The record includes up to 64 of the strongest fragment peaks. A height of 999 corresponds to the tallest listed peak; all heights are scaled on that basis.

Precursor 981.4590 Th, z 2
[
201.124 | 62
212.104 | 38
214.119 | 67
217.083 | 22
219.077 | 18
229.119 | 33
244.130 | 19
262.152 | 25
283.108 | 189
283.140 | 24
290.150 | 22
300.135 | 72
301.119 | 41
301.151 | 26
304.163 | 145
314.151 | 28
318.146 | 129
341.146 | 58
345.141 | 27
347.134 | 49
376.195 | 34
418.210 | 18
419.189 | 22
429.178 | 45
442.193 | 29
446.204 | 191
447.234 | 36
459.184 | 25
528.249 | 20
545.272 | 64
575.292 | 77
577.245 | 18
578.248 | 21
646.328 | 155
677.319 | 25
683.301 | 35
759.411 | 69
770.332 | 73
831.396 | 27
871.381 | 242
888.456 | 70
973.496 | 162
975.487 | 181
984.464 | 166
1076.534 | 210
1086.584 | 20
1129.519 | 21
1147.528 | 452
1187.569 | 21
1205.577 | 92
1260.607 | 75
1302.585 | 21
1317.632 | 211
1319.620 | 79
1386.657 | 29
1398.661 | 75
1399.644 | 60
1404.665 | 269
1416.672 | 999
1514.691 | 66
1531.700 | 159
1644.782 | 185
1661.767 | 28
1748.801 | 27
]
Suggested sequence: VNSEQSGIYITSYTDER (almost certain)
Formula: C83H128N22O33
Calculated mass: 1960.9014 Da
Bonds covered: 12 of 16
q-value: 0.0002
Protein's organism: Saccharomyces cerevisiae
Measured neutral mass: 1960.903 Da
Ions assigned:
b_2 214.119
b_3-18 283.140
b_3 301.151
y_2 304.163
int. SEQ 345.141
y_3 419.189
int. NSEQ 459.184
y_5 683.301
y_6 770.332
y_14^2 831.396
y_7 871.381
y_8 984.464
y_9-18 1129.519
y_9 1147.528
y_10 1260.607
y_11 1317.632
y_12-18 1386.657
y_12 1404.665
y_14 1661.767
y_15 1748.801

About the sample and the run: The sample was obtained from Saccharomyces cerevisiae. Sample conditions: material: affinity pull-down eluate. Peptides were produced with trypsin as the protease. Instrument: Orbitrap Fusion Lumos. Peaks come from MaxQuant's processed lists, in which most multiply charged fragments are given as 1+.